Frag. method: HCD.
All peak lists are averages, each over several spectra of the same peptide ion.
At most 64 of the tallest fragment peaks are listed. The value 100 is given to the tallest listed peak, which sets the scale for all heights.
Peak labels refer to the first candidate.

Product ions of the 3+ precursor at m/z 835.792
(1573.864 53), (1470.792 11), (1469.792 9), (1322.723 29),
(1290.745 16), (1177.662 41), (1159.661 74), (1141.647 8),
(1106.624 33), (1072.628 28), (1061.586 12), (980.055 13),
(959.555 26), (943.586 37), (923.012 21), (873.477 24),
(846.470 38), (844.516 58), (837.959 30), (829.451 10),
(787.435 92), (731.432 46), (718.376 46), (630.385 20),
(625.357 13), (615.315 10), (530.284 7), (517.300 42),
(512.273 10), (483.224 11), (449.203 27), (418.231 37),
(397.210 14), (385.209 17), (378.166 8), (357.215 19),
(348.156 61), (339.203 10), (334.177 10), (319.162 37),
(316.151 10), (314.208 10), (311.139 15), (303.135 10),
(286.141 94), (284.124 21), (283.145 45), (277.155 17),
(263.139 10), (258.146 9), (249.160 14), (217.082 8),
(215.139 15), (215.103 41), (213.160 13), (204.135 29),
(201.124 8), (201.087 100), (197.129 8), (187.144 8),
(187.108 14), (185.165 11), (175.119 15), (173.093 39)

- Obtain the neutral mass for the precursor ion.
  That works out to 2504.354 Da: (m/z − 1.00728) × 3.

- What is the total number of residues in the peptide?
  It contains 23 residues.

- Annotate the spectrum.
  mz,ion
175.119,y1
718.376,y6
846.470,y7
959.555,y8
1106.624,y9
1177.662,y10
1290.745,y11
1573.864,y14
787.435,y14 2+
837.959,y15 2+
873.477,y16 2+
923.012,y17 2+
215.103,b2
286.141,b3
385.209,b4
829.451,y7-NH3
187.108,a2
258.146,a3
357.215,a4
284.124,internal PGE
334.177,internal AVY
397.210,internal PGEI
449.203,internal DAVY
615.315,internal PGEIAF

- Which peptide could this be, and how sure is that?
  VDAVYIVATPGEIAFIKPMIAMR
Confidence: 99%